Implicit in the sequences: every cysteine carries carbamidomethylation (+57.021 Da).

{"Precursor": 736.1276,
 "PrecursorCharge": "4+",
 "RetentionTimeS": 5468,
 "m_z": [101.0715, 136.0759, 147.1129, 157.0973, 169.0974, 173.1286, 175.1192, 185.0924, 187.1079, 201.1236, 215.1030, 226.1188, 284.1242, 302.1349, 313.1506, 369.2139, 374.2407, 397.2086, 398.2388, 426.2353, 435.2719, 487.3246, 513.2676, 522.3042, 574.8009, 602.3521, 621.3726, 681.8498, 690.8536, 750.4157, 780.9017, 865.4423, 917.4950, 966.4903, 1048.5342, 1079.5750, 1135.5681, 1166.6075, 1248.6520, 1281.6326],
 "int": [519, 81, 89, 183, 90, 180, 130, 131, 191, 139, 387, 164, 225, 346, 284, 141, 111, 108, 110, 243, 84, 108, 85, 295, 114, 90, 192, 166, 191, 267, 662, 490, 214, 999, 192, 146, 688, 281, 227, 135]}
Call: VDAAFM(+15.99)NKVELQAKVDSLTDEVSFLR
Match probability: 99%
Matched intensity: 56%
Bonds covered: 12 of 25
Neutral mass: 2940.481 Da
Assignments:
175.12 y1
435.27 y3
522.30 y4
621.37 y5
750.42 y6
865.44 y7
966.49 y8
1079.58 y9
1166.61 y10
1281.63 y11
690.85 y12^2
215.10 b2
574.80 y10-H2O^2
187.11 a2
173.13 int(SL-CO)
201.12 int(SL)
284.12 int(VDS-H2O)
302.13 int(VDS)
101.07 imm Q

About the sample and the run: Sample origin: Homo sapiens. Sample details: material: saliva; clinical group: healthy; fraction: 7. For these spectra the fragmentation method was HCD.